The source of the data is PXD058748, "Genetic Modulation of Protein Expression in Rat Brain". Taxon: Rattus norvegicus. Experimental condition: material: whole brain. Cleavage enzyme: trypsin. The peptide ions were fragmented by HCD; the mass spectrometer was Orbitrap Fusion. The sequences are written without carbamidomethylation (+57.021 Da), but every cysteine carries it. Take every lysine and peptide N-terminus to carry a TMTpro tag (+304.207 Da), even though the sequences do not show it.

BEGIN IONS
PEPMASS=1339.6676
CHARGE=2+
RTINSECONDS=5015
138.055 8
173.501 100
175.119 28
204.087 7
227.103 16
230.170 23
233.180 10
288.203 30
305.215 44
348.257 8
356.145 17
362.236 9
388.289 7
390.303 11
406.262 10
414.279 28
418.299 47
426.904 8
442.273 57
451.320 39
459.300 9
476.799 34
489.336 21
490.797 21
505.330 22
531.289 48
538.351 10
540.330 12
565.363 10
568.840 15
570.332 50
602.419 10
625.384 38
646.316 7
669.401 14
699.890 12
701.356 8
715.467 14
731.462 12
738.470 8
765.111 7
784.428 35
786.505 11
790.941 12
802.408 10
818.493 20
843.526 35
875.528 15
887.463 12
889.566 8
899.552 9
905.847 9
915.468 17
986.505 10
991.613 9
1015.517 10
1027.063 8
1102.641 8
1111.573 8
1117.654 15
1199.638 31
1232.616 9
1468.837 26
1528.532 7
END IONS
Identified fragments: 175.119 (y1), 288.203 (y2), 305.215 (intact tag), 414.279 (a1), 442.273 (b1), 531.289 (y4), 570.332 (b2), 646.316 (y5), 669.401 (b3), 784.428 (b4), 887.463 (y7), 915.468 (b5), 986.505 (b6), 1015.517 (y8), 1111.573 (y9-NH3), 1199.638 (y10)
Top hit: HQVDMASYQDAIQQLDNELR
Confidence: 99%
Modified residues: only the fixed ones; Formula: C107[13C]7H181N31[15N]2O39S; Theoretical neutral mass: 2677.3091 Da; Precursor error: +4.3 ppm; Intensity explained: 35%; Cleavages seen: 13 of 19; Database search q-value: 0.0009; Source protein: Neurofilament heavy polypeptide (Nefh, P16884); Protein's organism: Rattus norvegicus; Neutral mass: 2677.321 Da; Order taken from the database: S7-D10, A11-I12, Q14-L15, N17-E18